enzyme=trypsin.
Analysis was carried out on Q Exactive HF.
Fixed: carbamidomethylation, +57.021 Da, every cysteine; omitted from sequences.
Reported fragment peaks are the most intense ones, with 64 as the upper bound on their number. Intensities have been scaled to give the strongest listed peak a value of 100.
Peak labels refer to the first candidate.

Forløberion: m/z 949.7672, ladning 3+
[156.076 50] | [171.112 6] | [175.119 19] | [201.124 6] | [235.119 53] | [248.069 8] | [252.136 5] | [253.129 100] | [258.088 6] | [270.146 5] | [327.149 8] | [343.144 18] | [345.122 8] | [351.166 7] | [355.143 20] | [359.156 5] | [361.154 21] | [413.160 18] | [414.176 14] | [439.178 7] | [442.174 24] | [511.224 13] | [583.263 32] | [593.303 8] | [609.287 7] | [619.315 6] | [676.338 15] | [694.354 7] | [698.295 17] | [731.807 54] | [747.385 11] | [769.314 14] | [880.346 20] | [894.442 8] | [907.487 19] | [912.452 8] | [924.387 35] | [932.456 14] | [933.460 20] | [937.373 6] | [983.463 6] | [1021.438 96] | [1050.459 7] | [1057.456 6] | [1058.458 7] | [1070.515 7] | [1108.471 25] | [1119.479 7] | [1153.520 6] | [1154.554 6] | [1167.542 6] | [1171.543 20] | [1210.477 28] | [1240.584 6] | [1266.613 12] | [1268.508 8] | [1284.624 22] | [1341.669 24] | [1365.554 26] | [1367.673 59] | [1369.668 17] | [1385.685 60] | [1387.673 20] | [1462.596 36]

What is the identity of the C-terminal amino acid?
Histidine (H).

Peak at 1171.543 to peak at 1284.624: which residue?
For a gap of 113.081, the match is leucine or isoleucine (L/I), with residue mass 113.084.

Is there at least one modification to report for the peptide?
No, nothing to report.

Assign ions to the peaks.
253.129 y2; 1021.438 y9; 1385.685 b13; 1367.673 b13-H2O; 731.807 y13++; 235.119 y2-H2O; 156.076 y1; 1462.596 y13; 924.387 y8; 583.263 y5; 1365.554 y12; 1108.471 y10; 442.174 int(PPCS); 1284.624 b12; 361.154 b3; 355.143 int(PPC); 1171.543 b11; 413.160 y3; 343.144 b3-H2O; 698.295 y6; 414.176 y7++; 511.224 y9++; 1266.613 b12-H2O; 1268.508 y11; 345.122 int(PCS); 248.069 int(SC); 439.178 int(PPED); 609.287 int(PPEDGL); 1070.515 b10; 171.112 int(GL); 983.463 b9; 201.124 b2; 258.088 int(PC)

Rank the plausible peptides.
{"LSCLFAGPHSTLTPPCSPPEDGLCPH": 0.99}

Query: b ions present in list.
b2, b3, b9, b10, b11, b12 and b13.

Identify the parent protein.
Sorting nexin-8 (SNX8, Q9Y5X2), residues 440 to 465.